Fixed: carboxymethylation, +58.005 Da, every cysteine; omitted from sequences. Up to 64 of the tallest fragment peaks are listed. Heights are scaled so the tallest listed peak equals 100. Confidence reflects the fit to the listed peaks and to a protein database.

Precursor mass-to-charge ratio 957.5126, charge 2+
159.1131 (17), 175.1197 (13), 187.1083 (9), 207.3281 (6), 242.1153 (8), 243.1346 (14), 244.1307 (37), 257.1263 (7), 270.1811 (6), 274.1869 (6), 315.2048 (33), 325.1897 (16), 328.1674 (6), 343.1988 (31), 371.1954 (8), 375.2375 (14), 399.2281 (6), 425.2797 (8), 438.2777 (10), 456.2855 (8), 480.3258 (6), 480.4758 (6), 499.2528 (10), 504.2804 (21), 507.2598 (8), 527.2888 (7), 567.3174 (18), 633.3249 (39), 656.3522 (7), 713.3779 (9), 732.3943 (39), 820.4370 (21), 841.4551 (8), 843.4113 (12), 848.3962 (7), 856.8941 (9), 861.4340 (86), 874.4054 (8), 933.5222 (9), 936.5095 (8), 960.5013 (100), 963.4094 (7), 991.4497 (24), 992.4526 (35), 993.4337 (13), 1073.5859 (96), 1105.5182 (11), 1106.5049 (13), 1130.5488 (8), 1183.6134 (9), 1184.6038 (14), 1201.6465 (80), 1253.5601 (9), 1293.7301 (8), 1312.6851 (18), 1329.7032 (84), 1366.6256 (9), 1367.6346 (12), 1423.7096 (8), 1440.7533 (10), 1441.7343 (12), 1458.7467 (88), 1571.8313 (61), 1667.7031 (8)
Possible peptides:
- SVGVLEQQLVEVEETVR, 0.99
Theoretical neutral mass: 1913.0106 Da; Error: +0.0 ppm; Cleavages seen: 15 of 16; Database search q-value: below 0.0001; Precursor neutral mass: 1913.011 Da
Assigned peaks:
159.1131	a_2
175.1197	y_1
187.1083	b_2
243.1346	internal LE
244.1307	b_3
257.1263	internal QQ
270.1811	internal GVL
274.1869	y_2
315.2048	a_4
325.1897	b_4-18
343.1988	b_4
371.1954	internal LEQ
375.2375	y_3
399.2281	internal GVLE
438.2777	b_5-18
456.2855	b_5
499.2528	internal LEQQ
504.2804	y_4
567.3174	b_6-18
633.3249	y_5
656.3522	y_11-18^2+
713.3779	b_7
732.3943	y_6
861.4340	y_7
936.5095	b_9-18
960.5013	y_8
1073.5859	y_9
1201.6465	y_10
1312.6851	y_11-17
1329.7032	y_11
1440.7533	y_12-18
1441.7343	y_12-17
1458.7467	y_12
1571.8313	y_13

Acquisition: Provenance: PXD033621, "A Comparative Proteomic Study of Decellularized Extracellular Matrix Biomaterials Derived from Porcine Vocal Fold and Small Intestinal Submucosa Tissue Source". The sample under study is from Sus scrofa. The sample: material: vocal fold; treatment: decellularized. Proteins were subjected to digestion with trypsin. The instrument was Orbitrap Fusion.